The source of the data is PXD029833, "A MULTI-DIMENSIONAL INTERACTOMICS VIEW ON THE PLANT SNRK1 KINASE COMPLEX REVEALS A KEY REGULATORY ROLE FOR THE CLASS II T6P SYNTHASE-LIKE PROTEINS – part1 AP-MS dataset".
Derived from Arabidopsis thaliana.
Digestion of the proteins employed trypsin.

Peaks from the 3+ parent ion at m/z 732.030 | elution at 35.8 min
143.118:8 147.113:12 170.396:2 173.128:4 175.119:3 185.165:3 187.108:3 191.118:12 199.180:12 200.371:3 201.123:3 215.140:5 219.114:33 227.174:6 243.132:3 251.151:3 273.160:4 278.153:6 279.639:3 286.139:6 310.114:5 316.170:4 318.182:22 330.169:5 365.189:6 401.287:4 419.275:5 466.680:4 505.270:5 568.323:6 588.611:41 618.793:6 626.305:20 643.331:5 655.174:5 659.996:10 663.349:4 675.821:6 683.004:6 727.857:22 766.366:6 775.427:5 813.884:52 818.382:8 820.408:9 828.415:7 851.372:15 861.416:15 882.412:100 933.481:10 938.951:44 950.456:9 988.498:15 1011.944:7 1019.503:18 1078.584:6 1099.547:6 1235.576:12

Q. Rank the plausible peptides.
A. {"FAVIHGDQPRPDVSFYSMK": 0.99}

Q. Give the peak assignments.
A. 147.113 (y1); 278.153 (y2); 365.189 (y3); 861.416 (y7); 727.857 (y12²⁺); 813.884 (y14²⁺); 882.412 (y15²⁺); 938.951 (y16²⁺); 626.305 (y16³⁺); 988.498 (y17²⁺); 683.004 (y18³⁺); 219.114 (b2); 318.182 (b3); 568.323 (b5); 950.456 (b17-NH3²⁺); 191.118 (a2); 187.108 (int(VS)); 251.151 (int(IH)); 310.114 (int(HGD))